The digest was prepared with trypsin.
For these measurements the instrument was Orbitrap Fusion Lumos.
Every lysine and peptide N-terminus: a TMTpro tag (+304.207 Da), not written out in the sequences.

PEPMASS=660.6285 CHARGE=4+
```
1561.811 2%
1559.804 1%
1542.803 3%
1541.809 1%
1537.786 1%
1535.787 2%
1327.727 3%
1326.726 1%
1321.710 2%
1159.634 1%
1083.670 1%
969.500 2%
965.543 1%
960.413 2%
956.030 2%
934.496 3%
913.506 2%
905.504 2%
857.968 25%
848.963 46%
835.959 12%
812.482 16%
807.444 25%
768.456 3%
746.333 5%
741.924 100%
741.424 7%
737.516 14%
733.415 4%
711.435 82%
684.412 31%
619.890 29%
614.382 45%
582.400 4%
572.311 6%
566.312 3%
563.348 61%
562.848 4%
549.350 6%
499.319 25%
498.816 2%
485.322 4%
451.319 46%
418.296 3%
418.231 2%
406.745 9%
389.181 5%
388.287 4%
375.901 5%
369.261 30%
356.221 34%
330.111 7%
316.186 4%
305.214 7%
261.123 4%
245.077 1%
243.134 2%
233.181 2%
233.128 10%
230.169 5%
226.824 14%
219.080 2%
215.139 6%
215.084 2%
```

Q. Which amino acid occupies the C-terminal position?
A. Residue: lysine (K).

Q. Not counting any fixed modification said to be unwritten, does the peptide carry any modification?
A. Negative.

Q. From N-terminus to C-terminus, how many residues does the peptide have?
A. The peptide is 14 residues long.

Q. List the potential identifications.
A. KPYQLEDMTITPYK, probability 99%

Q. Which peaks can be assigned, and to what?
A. 451.319: y1, 614.382: y2, 711.435: y3, 356.221: y3²⁺, 812.482: y4, 406.745: y4²⁺, 737.516: b1, 369.261: b1²⁺, 499.319: b3²⁺, 563.348: b4²⁺, 619.890: b5²⁺, 684.412: b6²⁺, 741.924: b7²⁺, 807.444: b8²⁺, 857.968: b9²⁺, 733.415: b7-NH3²⁺, 848.963: b9-H2O²⁺, 905.504: b10-H2O²⁺, 956.030: b11-H2O²⁺, 215.139: int. TI, 233.128: int. PY-CO, 243.134: int. LE, 245.077: int. ED, 261.123: int. PY, 316.186: int. TIT, 389.181: int. PYQ, 746.333: int. PYQLED, 305.214: whole tag

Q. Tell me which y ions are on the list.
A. y1, y2, y3 and y4.

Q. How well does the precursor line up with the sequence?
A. m/z (calc) = 660.6288; error = -0.5 ppm.